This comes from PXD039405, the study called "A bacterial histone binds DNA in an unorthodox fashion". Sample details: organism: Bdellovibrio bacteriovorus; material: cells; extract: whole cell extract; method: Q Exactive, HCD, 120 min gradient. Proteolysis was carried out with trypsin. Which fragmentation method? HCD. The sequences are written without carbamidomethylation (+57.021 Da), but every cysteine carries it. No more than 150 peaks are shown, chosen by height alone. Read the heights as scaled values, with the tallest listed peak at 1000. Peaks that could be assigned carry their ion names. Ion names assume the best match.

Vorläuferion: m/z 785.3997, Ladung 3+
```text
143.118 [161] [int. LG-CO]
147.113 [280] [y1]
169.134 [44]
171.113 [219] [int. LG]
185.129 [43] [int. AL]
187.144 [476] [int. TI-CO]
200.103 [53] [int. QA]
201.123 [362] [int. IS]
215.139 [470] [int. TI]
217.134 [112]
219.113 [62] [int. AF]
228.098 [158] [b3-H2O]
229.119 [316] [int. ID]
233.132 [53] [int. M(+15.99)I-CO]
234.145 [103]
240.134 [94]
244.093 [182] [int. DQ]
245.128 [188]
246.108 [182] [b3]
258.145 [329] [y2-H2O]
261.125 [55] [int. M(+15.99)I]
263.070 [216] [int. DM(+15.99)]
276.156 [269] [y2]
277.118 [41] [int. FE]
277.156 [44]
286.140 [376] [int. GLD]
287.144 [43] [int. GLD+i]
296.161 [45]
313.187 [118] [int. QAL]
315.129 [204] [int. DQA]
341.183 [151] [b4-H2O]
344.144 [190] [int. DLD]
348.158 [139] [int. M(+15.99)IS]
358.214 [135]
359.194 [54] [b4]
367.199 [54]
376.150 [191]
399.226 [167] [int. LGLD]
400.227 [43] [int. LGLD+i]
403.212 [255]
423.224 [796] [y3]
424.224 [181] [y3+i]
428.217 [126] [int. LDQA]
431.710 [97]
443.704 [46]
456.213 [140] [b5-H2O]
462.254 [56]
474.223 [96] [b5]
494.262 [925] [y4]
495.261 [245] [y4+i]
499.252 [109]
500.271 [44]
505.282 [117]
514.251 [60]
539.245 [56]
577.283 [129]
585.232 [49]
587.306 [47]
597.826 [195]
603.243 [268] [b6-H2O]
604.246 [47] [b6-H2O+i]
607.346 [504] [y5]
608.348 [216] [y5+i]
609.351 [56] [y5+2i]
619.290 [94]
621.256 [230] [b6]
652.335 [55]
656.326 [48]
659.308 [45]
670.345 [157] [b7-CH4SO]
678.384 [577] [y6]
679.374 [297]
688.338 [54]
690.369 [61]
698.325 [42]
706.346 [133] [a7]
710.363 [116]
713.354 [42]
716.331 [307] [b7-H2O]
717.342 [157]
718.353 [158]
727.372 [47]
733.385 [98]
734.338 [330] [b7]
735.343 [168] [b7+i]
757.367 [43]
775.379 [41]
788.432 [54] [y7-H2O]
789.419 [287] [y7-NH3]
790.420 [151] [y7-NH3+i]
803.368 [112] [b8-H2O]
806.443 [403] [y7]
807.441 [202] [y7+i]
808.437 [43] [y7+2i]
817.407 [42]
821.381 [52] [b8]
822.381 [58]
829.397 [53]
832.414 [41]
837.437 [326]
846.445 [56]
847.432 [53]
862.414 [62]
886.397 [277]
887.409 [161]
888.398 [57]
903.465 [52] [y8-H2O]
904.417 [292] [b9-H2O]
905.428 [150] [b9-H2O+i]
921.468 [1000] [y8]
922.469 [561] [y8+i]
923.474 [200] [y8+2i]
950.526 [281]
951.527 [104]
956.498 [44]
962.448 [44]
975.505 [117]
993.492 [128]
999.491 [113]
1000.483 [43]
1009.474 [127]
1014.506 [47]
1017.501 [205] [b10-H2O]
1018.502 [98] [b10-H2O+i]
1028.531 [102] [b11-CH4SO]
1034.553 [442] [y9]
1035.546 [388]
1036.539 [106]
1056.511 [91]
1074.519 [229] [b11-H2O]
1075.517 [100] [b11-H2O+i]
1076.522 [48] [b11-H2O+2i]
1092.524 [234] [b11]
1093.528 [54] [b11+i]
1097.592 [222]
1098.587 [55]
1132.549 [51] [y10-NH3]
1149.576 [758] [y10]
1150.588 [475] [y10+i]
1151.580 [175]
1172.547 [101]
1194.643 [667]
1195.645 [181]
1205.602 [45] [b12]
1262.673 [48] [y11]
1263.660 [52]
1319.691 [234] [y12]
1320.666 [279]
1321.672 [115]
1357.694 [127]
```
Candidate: SGTIDM(+15.99)ISTLGLDLDQALAFEK (prob. 99%)
Precursor error: +2.1 ppm
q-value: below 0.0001
Protein match: ABC transporter, substrate binding protein (appA, Q6ML31)
Species: Bdellovibrio bacteriovorus
Observed mass: 2353.177 Da